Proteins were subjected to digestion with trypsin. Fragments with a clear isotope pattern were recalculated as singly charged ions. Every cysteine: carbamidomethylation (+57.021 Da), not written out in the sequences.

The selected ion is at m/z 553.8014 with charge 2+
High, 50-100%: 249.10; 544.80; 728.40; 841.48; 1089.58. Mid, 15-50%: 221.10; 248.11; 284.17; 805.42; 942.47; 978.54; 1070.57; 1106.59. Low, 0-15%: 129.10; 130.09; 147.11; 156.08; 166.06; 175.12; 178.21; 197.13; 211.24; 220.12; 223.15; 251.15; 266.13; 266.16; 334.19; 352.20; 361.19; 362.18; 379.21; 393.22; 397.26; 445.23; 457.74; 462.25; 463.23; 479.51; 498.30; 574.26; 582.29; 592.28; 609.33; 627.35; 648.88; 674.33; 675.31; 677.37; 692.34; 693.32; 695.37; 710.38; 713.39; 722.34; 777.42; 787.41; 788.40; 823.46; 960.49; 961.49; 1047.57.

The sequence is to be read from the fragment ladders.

Neutral mass 1105.588 Da (precursor m/z 553.8014, 2+).

y ions in order from the C-terminus, measured from water plus a proton (19.018):
y1 147.11: +128.09 = K
y2 284.17: +137.06 = H
y3 397.26: +113.09 = L/I
y4 498.30: +101.04 = T
y5 627.35: +129.05 = E
y6 728.40: +101.05 = T
y7 841.48: +113.08 = L/I
y8 978.54: +137.06 = H
Final y -> MH+: 128.06 = Q

The b ladder begins at 1.007 (a proton) and is read from the N-terminus:
b2 266.13: +265.12 = possibly H + Q
b3 379.21: +113.08 = L/I
b? 960.49: +581.28 = a gap, not read here
Final b -> MH+ less water: 128.09 = K

The spectrum matches QHITETLHK, whose calculated mass is 1105.588 Da. These steps cannot tell L from I.

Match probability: 99%
Peak labels: {"249.10": "b2-NH3", "841.48": "y7", "728.40": "y6", "544.80": "precursor-H2O++", "284.17": "y2", "248.11": "b2-H2O", "1106.59": "precursor", "978.54": "y8", "805.42": "b7-H2O", "942.47": "b8-H2O", "960.49": "b8", "266.13": "b2", "266.16": "y2-H2O", "362.18": "b3-NH3", "147.11": "y1", "710.38": "y6-H2O", "498.30": "y4", "627.35": "y5", "379.21": "b3", "129.10": "y1-H2O", "130.09": "y1-NH3", "463.23": "b4-NH3", "251.15": "HI internal", "693.32": "b6-NH3", "397.26": "y3", "692.34": "b6-H2O", "334.19": "HIT-H2O internal", "223.15": "HI-CO internal", "361.19": "b3-H2O", "609.33": "y5-H2O", "462.25": "b4-H2O", "352.20": "HIT internal"}